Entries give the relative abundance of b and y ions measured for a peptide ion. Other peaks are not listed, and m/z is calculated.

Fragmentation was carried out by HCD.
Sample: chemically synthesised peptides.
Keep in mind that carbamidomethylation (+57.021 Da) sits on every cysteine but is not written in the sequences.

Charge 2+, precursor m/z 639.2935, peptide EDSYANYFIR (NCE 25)
'175.119': 28 = y1
'245.077': 25 = b2
'288.203': 21 = y2
'332.109': 16 = b3
'356.692': 1 = y5 2+
'392.211': 1 = y6 2+
'435.271': 47 = y3
'473.743': 7 = y7 2+
'495.172': 2 = b4
'517.259': 3 = y8 2+
'566.209': 3 = b5
'574.772': 1 = y9 2+
'598.335': 40 = y4
'680.252': 1 = b6
'712.378': 74 = y5
'783.415': 100 = y6
'843.316': 1 = b7
'946.478': 20 = y7
'990.384': 1 = b8
'1033.510': 26 = y8
'1103.468': 1 = b9
'1148.537': 3 = y9

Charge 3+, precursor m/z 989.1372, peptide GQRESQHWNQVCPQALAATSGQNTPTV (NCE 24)
'219.134': 10 = y2
'316.187': 100 = y3
'417.234': 10 = y4
'626.284': 15 = b10 2+
'675.819': 15 = b11 2+
'755.834': 23 = b12 2+
'823.381': 7 = b7
'868.390': 10 = b14 2+
'903.908': 12 = b15 2+
'960.450': 22 = b16 2+
'975.474': 4 = y10
'995.969': 11 = b17 2+
'1009.460': 4 = b8
'1031.487': 12 = b18 2+
'1082.011': 5 = b19 2+
'1125.527': 4 = b20 2+
'1154.038': 5 = b21 2+
'1218.067': 6 = b22 2+
'1275.089': 8 = b23 2+
'1312.612': 3 = y24 2+
'1325.612': 27 = b24 2+
'1350.630': 3 = b11
'1455.744': 4 = y15
'1510.660': 5 = b12

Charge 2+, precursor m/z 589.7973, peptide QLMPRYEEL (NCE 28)
'132.102': 16 = y1
'242.150': 22 = b2
'261.145': 3 = y2
'355.179': 7 = y5 2+
'373.190': 11 = b3
'390.187': 1 = y3
'395.207': 1 = b6 2+
'403.706': 8 = y6 2+
'469.226': 3 = y7 2+
'524.250': 9 = b8 2+
'553.250': 1 = y4
'626.344': 1 = b5
'709.352': 5 = y5
'806.404': 100 = y6
'918.450': 4 = b7
'937.445': 70 = y7
'1047.493': 5 = b8
'1050.529': 7 = y8

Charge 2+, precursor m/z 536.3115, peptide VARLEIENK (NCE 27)
'147.113': 29 = y1
'171.113': 3 = b2
'261.156': 76 = y2
'285.174': 1 = b5 2+
'327.214': 7 = b3
'341.716': 1 = b6 2+
'390.198': 8 = y3
'406.237': 3 = b7 2+
'440.298': 3 = b4
'451.259': 2 = y7 2+
'463.259': 3 = b8 2+
'486.777': 3 = y8 2+
'503.282': 11 = y4
'569.341': 35 = b5
'632.325': 2 = y5
'682.425': 34 = b6
'745.409': 5 = y6
'811.467': 100 = b7
'901.510': 1 = y7
'925.510': 34 = b8
'972.547': 1 = y8

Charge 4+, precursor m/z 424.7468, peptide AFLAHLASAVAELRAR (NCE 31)
'175.119': 8 = y1
'219.113': 13 = b2
'258.174': 16 = y4 2+
'270.650': 2 = b5 2+
'358.214': 6 = y6 2+
'407.748': 3 = y7 2+
'431.918': 72 = y12 3+
'443.267': 6 = y8 2+
'455.597': 20 = y13 3+
'486.783': 30 = y9 2+
'493.291': 15 = y14 3+
'522.301': 83 = y10 2+
'542.314': 6 = y15 3+
'578.844': 100 = y11 2+
'647.373': 22 = y12 2+
'647.861': 15 = b13 2+
'682.891': 16 = y13 2+
'715.421': 5 = y6

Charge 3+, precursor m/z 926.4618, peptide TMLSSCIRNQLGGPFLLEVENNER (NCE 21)
'175.119': 7 = y1
'233.095': 49 = b2
'304.162': 5 = y2
'346.180': 20 = b3
'418.204': 6 = y3
'433.212': 12 = b4
'501.746': 6 = y8 2+
'532.247': 22 = y4
'532.255': 22 = b9 2+
'596.284': 13 = b10 2+
'652.826': 17 = b11 2+
'661.290': 47 = y5
'680.349': 54 = y11 2+
'681.337': 15 = b12 2+
'708.859': 23 = y12 2+
'709.848': 20 = b13 2+
'737.370': 18 = y13 2+
'758.374': 13 = b14 2+
'760.358': 66 = y6
'793.358': 7 = b7
'793.912': 7 = y14 2+
'831.908': 51 = b15 2+
'888.450': 70 = b16 2+
'889.401': 97 = y7
'944.992': 35 = b17 2+
'949.459': 7 = b8
'993.014': 13 = y17 2+
'1002.485': 100 = y8
'1009.514': 24 = b18 2+
'1049.556': 12 = y18 2+
'1059.048': 18 = b19 2+
'1115.569': 23 = y9
'1129.571': 13 = y19 2+
'1173.087': 18 = y20 2+
'1191.561': 10 = b10
'1216.603': 41 = y21 2+
'1273.145': 30 = y22 2+
'1304.645': 20 = b11
'1359.690': 7 = y11
'1361.666': 17 = b12
'1416.712': 9 = y12
'1418.688': 29 = b13
'1473.733': 18 = y13

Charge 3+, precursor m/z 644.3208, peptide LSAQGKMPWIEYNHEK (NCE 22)
'147.113': 4 = y1
'201.123': 26 = b2
'276.155': 4 = y2
'400.219': 17 = b4
'407.218': 7 = b8 2+
'410.185': 5 = y6 2+
'466.727': 14 = y7 2+
'500.258': 22 = b9 2+
'556.800': 22 = b10 2+
'608.293': 26 = y9 2+
'621.321': 8 = b11 2+
'673.814': 6 = y10 2+
'690.321': 27 = y5
'716.376': 12 = b7
'766.372': 59 = y12 2+
'819.363': 77 = y6
'828.404': 5 = b14 2+
'830.401': 26 = y13 2+
'865.920': 100 = y14 2+
'892.925': 6 = b15 2+
'909.436': 62 = y15 2+
'932.447': 29 = y7
'999.508': 24 = b9
'1112.592': 5 = b10
'1215.579': 6 = y9

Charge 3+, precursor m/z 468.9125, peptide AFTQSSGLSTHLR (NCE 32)
'175.119': 63 = y1
'213.135': 20 = y3 2+
'219.113': 40 = b2
'288.203': 41 = y2
'307.174': 17 = y5 2+
'320.160': 17 = b3
'425.262': 61 = y3
'435.743': 15 = y8 2+
'479.259': 31 = y9 2+
'526.310': 40 = y4
'613.342': 100 = y5
'783.447': 38 = y7
'870.479': 34 = y8
'957.511': 84 = y9

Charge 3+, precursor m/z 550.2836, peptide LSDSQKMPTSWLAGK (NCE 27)
'147.113': 3 = y1
'201.123': 24 = b2
'204.134': 5 = y2
'275.171': 8 = y3
'316.150': 1 = b3
'388.255': 7 = y4
'395.692': 1 = b7 2+
'403.182': 3 = b4
'430.237': 15 = y8 2+
'444.218': 1 = b8 2+
'531.241': 5 = b5
'559.805': 4 = y10 2+
'574.335': 5 = y5
'623.834': 3 = y11 2+
'631.298': 1 = b11 2+
'659.336': 7 = b6
'661.367': 17 = y6
'667.350': 19 = y12 2+
'724.864': 65 = y13 2+
'762.414': 9 = y7
'768.380': 100 = y14 2+
'790.376': 12 = b7
'859.467': 49 = y8
'990.508': 11 = y9
'1118.603': 3 = y10

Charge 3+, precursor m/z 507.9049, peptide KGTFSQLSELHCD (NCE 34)
'134.045': 38 = y1
'186.124': 7 = b2
'261.140': 3 = b5 2+
'287.171': 9 = b3
'294.075': 40 = y2
'325.169': 2 = b6 2+
'380.650': 6 = y6 2+
'381.711': 2 = b7 2+
'425.227': 5 = b8 2+
'431.134': 100 = y3
'434.240': 37 = b4
'437.192': 3 = y7 2+
'521.272': 29 = b5
'544.218': 47 = y4
'649.330': 76 = b6
'673.261': 25 = y5
'760.293': 83 = y6
'762.414': 12 = b7
'873.377': 16 = y7

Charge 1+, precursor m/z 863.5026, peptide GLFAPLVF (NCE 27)
'166.086': 2 = y1
'171.113': 5 = b2
'265.155': 39 = y2
'318.181': 87 = b3
'378.239': 3 = y3
'389.218': 30 = b4
'475.292': 100 = y4
'486.271': 11 = b5
'546.329': 10 = y5
'599.355': 17 = b6
'693.397': 1 = y6
'698.424': 17 = b7

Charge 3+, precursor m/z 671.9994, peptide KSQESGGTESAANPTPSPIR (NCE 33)
'175.119': 14 = y1
'193.132': 1 = y3 2+
'216.134': 3 = b2
'285.174': 15 = y5 2+
'288.203': 3 = y2
'335.698': 3 = y6 2+
'337.659': 1 = b7 2+
'344.193': 3 = b3
'384.224': 14 = y7 2+
'385.256': 11 = y3
'388.183': 3 = b8 2+
'441.246': 3 = y8 2+
'452.704': 3 = b9 2+
'472.288': 7 = y4
'473.235': 7 = b4
'496.220': 10 = b10 2+
'531.739': 4 = b11 2+
'560.267': 4 = b5
'567.257': 2 = b12 2+
'569.341': 100 = y5
'617.289': 2 = b6
'624.279': 1 = b13 2+
'670.388': 14 = y6
'674.310': 6 = b7
'767.441': 100 = y7
'775.358': 11 = b8
'881.484': 21 = y8
'904.401': 12 = b9
'952.521': 8 = y9
'991.433': 9 = b10
'1023.558': 1 = y10
'1062.470': 10 = b11
'1110.590': 1 = y11
'1133.507': 11 = b12
'1247.550': 6 = b13

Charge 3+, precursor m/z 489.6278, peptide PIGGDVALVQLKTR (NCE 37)
'175.119': 82 = y1
'211.144': 46 = b2
'268.166': 17 = b3
'276.167': 24 = y2
'325.187': 9 = b4
'372.740': 10 = y6 2+
'404.262': 25 = y3
'440.214': 27 = b5
'517.346': 46 = y4
'539.282': 24 = b6
'610.320': 35 = b7
'628.870': 10 = y12 2+
'645.404': 100 = y5
'723.404': 13 = b8
'744.473': 70 = y6
'857.557': 59 = y7
'928.594': 65 = y8